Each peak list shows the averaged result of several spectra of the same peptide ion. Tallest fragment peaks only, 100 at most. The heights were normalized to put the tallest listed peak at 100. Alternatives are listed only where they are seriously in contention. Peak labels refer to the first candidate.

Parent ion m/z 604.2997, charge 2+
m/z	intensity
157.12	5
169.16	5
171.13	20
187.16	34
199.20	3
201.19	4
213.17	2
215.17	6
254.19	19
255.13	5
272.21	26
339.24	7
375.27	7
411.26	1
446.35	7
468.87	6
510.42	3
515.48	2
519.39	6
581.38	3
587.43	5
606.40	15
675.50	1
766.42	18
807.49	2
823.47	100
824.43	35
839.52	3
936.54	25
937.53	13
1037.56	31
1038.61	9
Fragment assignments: 375.27: y3 +SLR; 446.35: y4 +A; 606.40: y5 +C(+57.02); 766.42: y6 +C(+57.02); 823.47: y7 +G; 936.54: y8 +L; 468.87: y8(2+); 1037.56: y9 +T; 519.39: y9(2+); 171.13: b2 +AV; 272.21: b3 +T; 157.12: y1-18; 510.42: y9-18(2+); 254.19: b3-18; 824.43: y7 isotope; 937.53: y8 isotope; 1038.61: y9 isotope
Candidate sequences:
* AVTLGC(+57.02)C(+57.02)ASLR	99%
Modified residues: carbamidomethylation on C6 and carbamidomethylation on C7
Formula: C48H86N16O16S2
Theoretical neutral mass: 1206.5849 Da
Explained intensity: 81%

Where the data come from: Sampled organism(s): Zea mays. Acquired with HCD fragmentation. Fragments were measured at unit resolution, so match them within 0.5 m/z.